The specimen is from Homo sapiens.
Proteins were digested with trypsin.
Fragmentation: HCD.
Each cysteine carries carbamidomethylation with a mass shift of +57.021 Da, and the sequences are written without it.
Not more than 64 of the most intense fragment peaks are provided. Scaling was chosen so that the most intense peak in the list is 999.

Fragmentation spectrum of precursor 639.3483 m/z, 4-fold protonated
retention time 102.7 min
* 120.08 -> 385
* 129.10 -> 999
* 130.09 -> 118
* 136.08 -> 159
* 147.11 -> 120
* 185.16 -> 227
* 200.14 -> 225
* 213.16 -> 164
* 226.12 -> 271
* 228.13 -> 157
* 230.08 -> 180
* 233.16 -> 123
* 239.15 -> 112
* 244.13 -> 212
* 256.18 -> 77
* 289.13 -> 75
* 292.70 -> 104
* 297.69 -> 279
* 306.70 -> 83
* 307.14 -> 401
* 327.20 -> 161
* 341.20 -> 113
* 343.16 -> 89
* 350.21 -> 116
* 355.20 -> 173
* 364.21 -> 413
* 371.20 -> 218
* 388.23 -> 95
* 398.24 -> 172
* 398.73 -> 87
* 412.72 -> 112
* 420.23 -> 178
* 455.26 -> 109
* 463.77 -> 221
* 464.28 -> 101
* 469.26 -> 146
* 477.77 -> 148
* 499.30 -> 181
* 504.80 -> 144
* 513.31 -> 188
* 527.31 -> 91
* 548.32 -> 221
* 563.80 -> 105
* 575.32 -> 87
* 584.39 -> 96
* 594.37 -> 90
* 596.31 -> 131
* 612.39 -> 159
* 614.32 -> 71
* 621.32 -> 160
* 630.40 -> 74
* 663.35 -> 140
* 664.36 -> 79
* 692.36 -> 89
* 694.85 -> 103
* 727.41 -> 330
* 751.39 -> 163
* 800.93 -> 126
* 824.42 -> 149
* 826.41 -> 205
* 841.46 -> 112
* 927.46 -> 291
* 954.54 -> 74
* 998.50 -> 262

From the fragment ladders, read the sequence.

A precursor at m/z 639.3483 with charge 4+ means a neutral mass of 2553.364 Da.

Start at 19.018 (water plus a proton) and follow the y series from the C-terminus:
y1 147.11: +128.09 = K
y2 307.14: +160.03 = C(+57.02)
y3 420.23: +113.09 = L/I
y4 548.32: +128.09 = K
y5 663.35: +115.03 = D
y6 826.41: +163.06 = Y
y7 927.46: +101.05 = T
y8 998.50: +71.04 = A
MH+ - last y ion: 1555.87 = an unread stretch

The b-ion series, read from the N-terminus, with a start of 1.007 (one proton):
b2 256.18: +255.17 = perhaps R + V (order unknown)
b3 371.20: +115.02 = D
b4 499.30: +128.10 = K
b5 612.39: +113.09 = L/I
b6 727.41: +115.02 = perhaps D
b7 841.46: +114.05 = N
b8 954.54: +113.08 = L/I

From b 954.54, y 998.50 and the neutral mass: 602.34 = an unread stretch

These steps get as far as [gap 255.17]DKL[gap 115.02]NL[gap 602.34]ATYDKLCK, leaving the gaps open. Any L could be I.

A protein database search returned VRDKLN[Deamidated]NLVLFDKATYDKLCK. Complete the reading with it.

255.17: VR, 255.170 by calculation
115.02: N[Deamidated], 115.027 by calculation
602.34: VLFDK, 602.343 by calculation
Its calculated mass is 2553.362 Da, and the precursor gives 2553.364.

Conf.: almost certain, 98%
Peak assignments: 147.11 y1 +K, 307.14 y2 +C, 420.23 y3 +L, 548.32 y4 +K, 663.35 y5 +D, 826.41 y6 +Y, 927.46 y7 +T, 998.50 y8 +A, 563.80 y9²⁺ +K, 621.32 y10²⁺ +D, 694.85 y11²⁺ +F, 751.39 y12²⁺ +L, 800.93 y13²⁺ +V, 256.18 b2 +VR, 371.20 b3 +D, 499.30 b4 +K, 612.39 b5 +L, 306.70 b5²⁺, 727.41 b6 +N[Deamidated], 364.21 b6²⁺, 841.46 b7 +N, 954.54 b8 +L, 477.77 b8²⁺, 527.31 b9²⁺ +V, 129.10 y1-H2O, 130.09 y1-NH3, 289.13 y2-H2O, 239.15 b2-NH3, 120.08 b2-NH3²⁺, 594.37 b5-H2O, 297.69 b5-H2O²⁺, 355.20 b6-H2O²⁺, 824.42 b7-NH3, 412.72 b7-NH3²⁺, 469.26 b8-NH3²⁺, 584.39 a5, 185.16 int. LV-CO, 200.14 int. KA, 213.16 int. LV, 228.13 int. NL, 230.08 int. N[Deamidated]N, 244.13 int. DK, 327.20 int. NLV, 343.16 int. LN[Deamidated]N, 136.08 immonium Y